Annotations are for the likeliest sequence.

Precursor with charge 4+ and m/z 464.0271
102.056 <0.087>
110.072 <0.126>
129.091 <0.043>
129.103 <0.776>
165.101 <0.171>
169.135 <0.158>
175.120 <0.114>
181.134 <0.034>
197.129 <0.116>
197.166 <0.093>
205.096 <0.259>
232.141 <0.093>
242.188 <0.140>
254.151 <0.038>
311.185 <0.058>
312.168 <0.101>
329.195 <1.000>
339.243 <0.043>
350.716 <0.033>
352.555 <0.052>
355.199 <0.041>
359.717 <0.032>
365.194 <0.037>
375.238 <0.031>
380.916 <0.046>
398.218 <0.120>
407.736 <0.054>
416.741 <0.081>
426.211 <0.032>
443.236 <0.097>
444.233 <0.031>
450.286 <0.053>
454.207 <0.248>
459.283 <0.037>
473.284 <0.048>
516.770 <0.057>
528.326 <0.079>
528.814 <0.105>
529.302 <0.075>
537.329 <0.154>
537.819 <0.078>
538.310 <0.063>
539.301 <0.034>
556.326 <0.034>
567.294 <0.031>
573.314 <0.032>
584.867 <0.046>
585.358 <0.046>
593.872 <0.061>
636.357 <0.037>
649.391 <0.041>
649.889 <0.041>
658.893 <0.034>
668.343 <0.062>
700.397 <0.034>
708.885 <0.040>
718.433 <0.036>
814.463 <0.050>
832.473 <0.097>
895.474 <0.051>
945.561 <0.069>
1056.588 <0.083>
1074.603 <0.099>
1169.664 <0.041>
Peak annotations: {"y1 +R": 175.12, "y2 +G": 232.14, "y3 +P": 329.20, "y3(2+)": 165.10, "y4 +N": 443.24, "y5 +L": 556.33, "b2 +KI": 242.19, "b3 +P": 339.24, "b10(2+)": 528.33, "b10(3+)": 352.56, "b11(2+) +I": 584.87, "b12(2+) +E": 649.39, "y3-H2O": 311.19, "y3-NH3": 312.17, "y4-NH3": 426.21, "y5-NH3": 539.30, "y6-NH3": 668.34, "y8-NH3": 895.47, "y9-NH3(2+)": 516.77, "y10-NH3(2+)": 573.31, "int. PVG": 254.15, "int. LHN": 365.19, "imm(E)": 102.06, "imm(H)": 110.07, "b12(2+) iso1": 649.89}
Sequence: KIPVGT[-18.0106]LLHNIELNPGR
Reliability: 75%
Measured neutral mass: 1852.079 Da

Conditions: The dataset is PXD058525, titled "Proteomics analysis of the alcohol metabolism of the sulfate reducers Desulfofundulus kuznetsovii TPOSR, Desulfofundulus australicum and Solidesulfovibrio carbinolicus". Recorded for this sample: material: cells; genotype: wild type; treatment: electron donor: ethanol; dose: 20 mM; medium: sulfate basal medium with cobalt and vitamin B12; time: mid-exponential phase. Proteins were digested with trypsin. The spectra come from Orbitrap Exploris 480, and fragmentation was by HCD.